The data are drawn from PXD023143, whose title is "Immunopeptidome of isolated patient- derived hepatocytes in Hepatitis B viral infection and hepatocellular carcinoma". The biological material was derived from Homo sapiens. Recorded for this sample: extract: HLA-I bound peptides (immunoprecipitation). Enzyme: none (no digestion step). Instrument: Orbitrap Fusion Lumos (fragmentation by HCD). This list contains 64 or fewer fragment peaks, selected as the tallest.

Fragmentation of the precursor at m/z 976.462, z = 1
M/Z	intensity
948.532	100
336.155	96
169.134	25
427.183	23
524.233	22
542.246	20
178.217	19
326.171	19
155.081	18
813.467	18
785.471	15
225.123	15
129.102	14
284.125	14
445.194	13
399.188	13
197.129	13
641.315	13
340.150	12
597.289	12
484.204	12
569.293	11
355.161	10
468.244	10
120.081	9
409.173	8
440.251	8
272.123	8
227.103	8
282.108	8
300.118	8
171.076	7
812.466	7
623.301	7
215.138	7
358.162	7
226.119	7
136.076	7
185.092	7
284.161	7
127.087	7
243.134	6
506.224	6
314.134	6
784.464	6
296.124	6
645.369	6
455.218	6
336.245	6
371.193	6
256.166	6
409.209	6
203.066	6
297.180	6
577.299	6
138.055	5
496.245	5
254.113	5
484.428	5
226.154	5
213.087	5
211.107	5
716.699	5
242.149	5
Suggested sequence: ELDSPVPGY 0.99
Calculated monoisotopic mass: 975.4549 Da
Explained intensity: 32%
Bonds covered: 5 of 8
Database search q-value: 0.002
Protein's organism: Homo sapiens
Neutral mass: 975.455 Da
Fragment annotation: 136.076 imm. Y, 215.138 a2, 243.134 b2, 282.108 internal DSP-H2O, 284.161 internal SPV, 300.118 internal DSP, 336.155 y3, 358.162 b3, 399.188 internal DSPV, 427.183 b4-H2O, 445.194 b4, 524.233 b5-H2O, 542.246 b5, 623.301 b6-H2O, 641.315 b6